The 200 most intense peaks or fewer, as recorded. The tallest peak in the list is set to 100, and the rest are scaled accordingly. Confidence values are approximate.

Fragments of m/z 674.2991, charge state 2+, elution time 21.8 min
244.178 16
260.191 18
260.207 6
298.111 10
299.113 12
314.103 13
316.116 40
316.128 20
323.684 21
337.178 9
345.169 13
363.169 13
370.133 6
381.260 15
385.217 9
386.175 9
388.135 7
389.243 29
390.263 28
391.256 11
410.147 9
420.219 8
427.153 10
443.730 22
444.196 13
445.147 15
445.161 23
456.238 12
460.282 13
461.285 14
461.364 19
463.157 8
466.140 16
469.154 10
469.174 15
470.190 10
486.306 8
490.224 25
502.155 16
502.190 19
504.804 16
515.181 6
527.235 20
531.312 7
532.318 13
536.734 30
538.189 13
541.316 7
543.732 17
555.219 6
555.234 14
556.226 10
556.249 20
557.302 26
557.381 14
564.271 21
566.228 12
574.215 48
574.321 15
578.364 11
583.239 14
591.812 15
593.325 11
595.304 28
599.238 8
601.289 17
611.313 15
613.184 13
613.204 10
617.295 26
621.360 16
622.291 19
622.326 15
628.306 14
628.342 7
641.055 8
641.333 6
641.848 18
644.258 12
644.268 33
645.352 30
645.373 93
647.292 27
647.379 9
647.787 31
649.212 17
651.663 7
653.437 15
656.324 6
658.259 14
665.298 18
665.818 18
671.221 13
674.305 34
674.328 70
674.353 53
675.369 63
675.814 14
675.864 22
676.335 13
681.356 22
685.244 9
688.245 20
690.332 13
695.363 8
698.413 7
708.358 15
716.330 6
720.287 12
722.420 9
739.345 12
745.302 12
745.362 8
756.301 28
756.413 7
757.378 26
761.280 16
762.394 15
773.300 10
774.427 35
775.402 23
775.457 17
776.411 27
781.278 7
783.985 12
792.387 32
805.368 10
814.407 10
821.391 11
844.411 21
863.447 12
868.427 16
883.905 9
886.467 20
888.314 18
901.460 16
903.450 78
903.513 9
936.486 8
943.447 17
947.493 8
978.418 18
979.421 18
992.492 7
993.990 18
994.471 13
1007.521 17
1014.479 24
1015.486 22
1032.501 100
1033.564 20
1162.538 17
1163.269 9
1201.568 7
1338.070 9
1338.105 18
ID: [+42.0106]-SGEEEENAAELK
Estimated probability: 0.90
Next best: none
Elemental formula: C54H86N14O26
Theoretical neutral mass: 1346.5838 Da
Matched intensity: 20%
Bond coverage: 7 of 11
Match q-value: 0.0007
Source protein: DNA-directed RNA polymerase II subunit 4 (NRPB4, O48890)
Position in protein: 2-13
Protein's organism: Arabidopsis thaliana
Measured neutral mass: 1346.584 Da
Residues the ladder does not order: S1-E3, E10-K12
Assignments: y3 389.243; y4 460.282; y5 531.312; y6 645.352; y8 903.450; y9 1032.501; b3 316.116; b4 445.161; b5 574.215; b8 888.314; y6-NH3 628.342; y7-NH3 757.378; y9-H2O 1014.479; b3-H2O 298.111; b4-H2O 427.153; b6-H2O 685.244; parent-H2O++ 665.298; parent++ 674.305; y9-H2O iso1 1015.486

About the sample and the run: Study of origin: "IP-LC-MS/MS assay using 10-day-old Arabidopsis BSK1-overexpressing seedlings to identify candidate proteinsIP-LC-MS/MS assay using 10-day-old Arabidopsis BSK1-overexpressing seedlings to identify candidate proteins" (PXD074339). Sampled organism(s): Arabidopsis thaliana. The sample: material: seedlings; time: 10 days; extract: anti-GFP immunoprecipitation. The digest was prepared with trypsin. Instrument: timsTOF Pro, CID.